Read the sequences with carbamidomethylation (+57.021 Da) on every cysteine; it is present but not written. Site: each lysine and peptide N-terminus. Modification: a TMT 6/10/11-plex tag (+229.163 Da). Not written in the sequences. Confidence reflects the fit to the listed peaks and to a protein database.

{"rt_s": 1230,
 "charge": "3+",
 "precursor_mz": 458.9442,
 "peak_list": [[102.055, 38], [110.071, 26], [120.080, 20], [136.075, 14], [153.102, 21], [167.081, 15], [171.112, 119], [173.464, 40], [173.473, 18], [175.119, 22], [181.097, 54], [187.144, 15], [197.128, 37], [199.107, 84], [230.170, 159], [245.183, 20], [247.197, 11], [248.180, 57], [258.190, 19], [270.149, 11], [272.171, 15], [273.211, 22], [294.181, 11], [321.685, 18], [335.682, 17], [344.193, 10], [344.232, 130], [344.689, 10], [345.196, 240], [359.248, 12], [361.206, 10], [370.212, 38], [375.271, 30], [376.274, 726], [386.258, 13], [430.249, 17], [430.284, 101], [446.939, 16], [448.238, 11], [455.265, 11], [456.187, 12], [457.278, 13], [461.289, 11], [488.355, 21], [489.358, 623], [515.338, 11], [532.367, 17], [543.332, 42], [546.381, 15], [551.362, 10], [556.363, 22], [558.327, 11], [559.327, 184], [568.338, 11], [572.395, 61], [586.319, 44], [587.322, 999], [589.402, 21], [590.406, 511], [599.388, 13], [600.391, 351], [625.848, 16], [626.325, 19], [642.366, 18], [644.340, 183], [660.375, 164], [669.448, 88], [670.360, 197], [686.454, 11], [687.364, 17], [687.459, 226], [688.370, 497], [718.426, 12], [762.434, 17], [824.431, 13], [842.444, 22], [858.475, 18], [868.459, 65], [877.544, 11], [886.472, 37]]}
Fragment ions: 376.274 [y1] | 489.358 [y2] | 245.183 [y2++] | 590.406 [y3] | 687.459 [y4] | 344.232 [y4++] | 345.196 [b1] | 587.322 [b3] | 688.370 [b4] | 886.472 [b6] | 359.248 [y1-NH3] | 572.395 [y3-H2O] | 669.448 [y4-H2O] | 670.360 [b4-H2O] | 868.459 [b6-H2O] | 430.284 [a2] | 559.327 [a3] | 660.375 [a4] | 858.475 [a6] | 171.112 [internal-TP-CO] | 181.097 [internal-TP-H2O] | 199.107 [internal-TP] | 102.055 [immonium E] | 230.170 [intact tag]
Candidates, best first: {"DLETPTLK": "99%"}
PTMs: only the fixed ones | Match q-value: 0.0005 | Source protein: Uncharacterized protein (CTHT_0053670, G0SBI2) | Order not fixed by the main ion series: L2-E3

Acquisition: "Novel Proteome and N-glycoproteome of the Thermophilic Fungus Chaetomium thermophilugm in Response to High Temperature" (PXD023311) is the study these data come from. The sample was taken from Thermochaetoides thermophila. Sample details: strain: CGMCC 3.17990; material: mycelium; medium: CCM medium; time: 3 days growth; temperature: 30, 50 and 55 °C mixed in one TMT set; fraction: 16. Proteins were proteolysed with trypsin. The mass spectrometer used was Q Exactive Plus, with HCD as the fragmentation method.